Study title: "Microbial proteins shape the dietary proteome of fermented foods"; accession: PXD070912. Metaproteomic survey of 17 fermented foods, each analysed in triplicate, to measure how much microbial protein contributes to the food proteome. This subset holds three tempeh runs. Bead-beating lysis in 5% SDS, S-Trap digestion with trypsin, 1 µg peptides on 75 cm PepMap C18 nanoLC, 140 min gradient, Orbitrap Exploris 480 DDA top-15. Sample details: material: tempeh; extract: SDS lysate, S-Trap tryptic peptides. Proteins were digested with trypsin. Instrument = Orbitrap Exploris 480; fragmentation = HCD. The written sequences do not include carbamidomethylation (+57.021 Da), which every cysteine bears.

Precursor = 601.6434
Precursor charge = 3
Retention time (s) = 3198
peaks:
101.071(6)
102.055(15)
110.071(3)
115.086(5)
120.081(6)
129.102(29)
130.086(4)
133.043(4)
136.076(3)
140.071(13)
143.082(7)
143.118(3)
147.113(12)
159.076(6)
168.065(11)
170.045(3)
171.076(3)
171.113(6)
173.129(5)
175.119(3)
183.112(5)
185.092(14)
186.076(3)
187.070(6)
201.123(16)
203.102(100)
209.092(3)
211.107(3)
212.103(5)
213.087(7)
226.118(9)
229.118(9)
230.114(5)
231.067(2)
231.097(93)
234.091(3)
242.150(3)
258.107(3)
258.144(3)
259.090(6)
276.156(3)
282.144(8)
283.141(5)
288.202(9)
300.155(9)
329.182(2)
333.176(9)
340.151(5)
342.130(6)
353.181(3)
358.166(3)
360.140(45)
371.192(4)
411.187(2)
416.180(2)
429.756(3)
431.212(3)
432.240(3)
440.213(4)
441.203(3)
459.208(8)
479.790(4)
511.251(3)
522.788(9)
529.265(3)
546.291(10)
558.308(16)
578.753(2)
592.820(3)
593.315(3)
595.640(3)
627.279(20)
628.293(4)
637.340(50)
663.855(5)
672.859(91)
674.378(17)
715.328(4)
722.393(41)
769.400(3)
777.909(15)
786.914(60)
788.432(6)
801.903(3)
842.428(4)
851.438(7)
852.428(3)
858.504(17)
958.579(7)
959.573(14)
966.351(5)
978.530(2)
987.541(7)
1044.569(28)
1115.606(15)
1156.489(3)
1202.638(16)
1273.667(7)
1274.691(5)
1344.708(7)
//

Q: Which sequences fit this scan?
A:
* TEEVAASAGEALKNVGEK - 0.99

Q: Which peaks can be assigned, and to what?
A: 102.055 = immonium E | 115.086 = int. AA-CO | 129.102 = y1-H2O | 130.086 = y1-NH3 | 143.082 = int. AA | 143.118 = int. VA-CO | 147.113 = y1 | 159.076 = int. AS | 171.113 = int. VA | 187.070 = int. GE | 201.123 = int. EV-CO | 203.102 = a2 | 211.107 = int. EV-H2O | 212.103 = int. AAS-H2O | 213.087 = b2-H2O | 229.118 = int. EV | 230.114 = int. AAS | 231.097 = b2 | 242.150 = int. VAA | 258.107 = int. AGE | 258.144 = y2-H2O | 259.090 = int. EE | 276.156 = y2 | 282.144 = int. EVA-H2O | 300.155 = int. EVA | 329.182 = y6-NH3²⁺ | 333.176 = y3 | 342.130 = b3-H2O | 360.140 = b3 | 371.192 = int. EVAA | 429.756 = y8²⁺ | 431.212 = a4 | 432.240 = y4 | 441.203 = b4-H2O | 459.208 = b4 | 522.788 = y10²⁺ | 529.265 = y5-NH3 | 546.291 = y5 | 558.308 = y11²⁺ | 592.820 = y12-H2O²⁺ | 595.640 = precursor-H2O³⁺ | 637.340 = y13²⁺ | 663.855 = y14-H2O²⁺ | 672.859 = y14²⁺ | 674.378 = y6 | 722.393 = y15²⁺ | 777.909 = y16-H2O²⁺ | 786.914 = y16²⁺ | 842.428 = y17-H2O²⁺ | 851.438 = y17²⁺ | 858.504 = y8 | 987.541 = y9 | 1044.569 = y10 | 1115.606 = y11 | 1202.638 = y12 | 1273.667 = y13 | 1344.708 = y14

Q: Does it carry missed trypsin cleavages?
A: Cleavage was missed after K13, for a total of 1.

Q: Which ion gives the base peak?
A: The peak at m/z 203.102 is assigned to a2, which represents the first 2 residues (TE), charge 1+, minus CO.